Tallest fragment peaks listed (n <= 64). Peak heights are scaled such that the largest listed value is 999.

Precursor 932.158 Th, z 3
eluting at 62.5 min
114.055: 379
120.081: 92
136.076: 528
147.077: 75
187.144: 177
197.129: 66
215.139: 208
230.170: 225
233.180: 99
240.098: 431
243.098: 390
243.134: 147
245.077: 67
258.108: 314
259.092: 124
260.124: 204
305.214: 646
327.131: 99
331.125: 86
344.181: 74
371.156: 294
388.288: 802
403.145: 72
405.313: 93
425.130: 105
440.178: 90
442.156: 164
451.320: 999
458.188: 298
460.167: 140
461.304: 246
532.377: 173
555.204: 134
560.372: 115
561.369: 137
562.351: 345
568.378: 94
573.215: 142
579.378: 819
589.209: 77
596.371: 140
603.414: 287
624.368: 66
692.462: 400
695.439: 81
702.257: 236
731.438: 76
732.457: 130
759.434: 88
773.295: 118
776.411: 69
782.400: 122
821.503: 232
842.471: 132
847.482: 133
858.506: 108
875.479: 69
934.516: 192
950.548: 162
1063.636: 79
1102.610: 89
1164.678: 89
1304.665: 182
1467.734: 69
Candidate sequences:
  (+42.01)-AEQSDEAVK(+304.21)YYTLEEIQK(+304.21) - confident
Calculated mass: 2793.4570 Da
Bonds covered: 16 of 17
Protein: Cytochrome b5 (CYB5A, P00167)
Measured neutral mass: 2793.452 Da
Assignments: 114.055 (b1), 136.076 (imm(Y)), 187.144 (int TL-28), 197.129 (int TL-18), 215.139 (int TL), 240.098 (int EQ-18), 243.098 (b2), 243.134 (int LE), 245.077 (int DE), 258.108 (int EQ), 259.092 (int EE), 305.214 (cleaved tag), 327.131 (int YY), 331.125 (int QSD), 344.181 (int TLE), 371.156 (b3), 403.145 (int SDEA), 440.178 (b4-18), 451.320 (y1), 458.188 (b4), 460.167 (int EQSD), 532.377 (int VK(+304.21)), 555.204 (b5-18), 561.369 (y2-18), 562.351 (y2-17), 568.378 (int K(+304.21)Y-28), 573.215 (b5), 579.378 (y2), 596.371 (int K(+304.21)Y), 603.414 (int AVK(+304.21)), 692.462 (y3), 695.439 (int VK(+304.21)Y), 702.257 (b6), 732.457 (int EAVK(+304.21)), 759.434 (int K(+304.21)YY), 773.295 (b7), 821.503 (y4), 858.506 (int VK(+304.21)YY), 950.548 (y5), 1063.636 (y6), 1164.678 (y7), 1304.665 (b9), 1467.734 (b10)

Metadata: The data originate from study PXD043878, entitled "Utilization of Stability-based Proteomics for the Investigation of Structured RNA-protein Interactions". Sampled organism(s): Homo sapiens. The sample: strain: LNCaP; material: nuclear lysate. The digestion used trypsin. Recorded with HCD fragmentation (instrument: Orbitrap Exploris 480).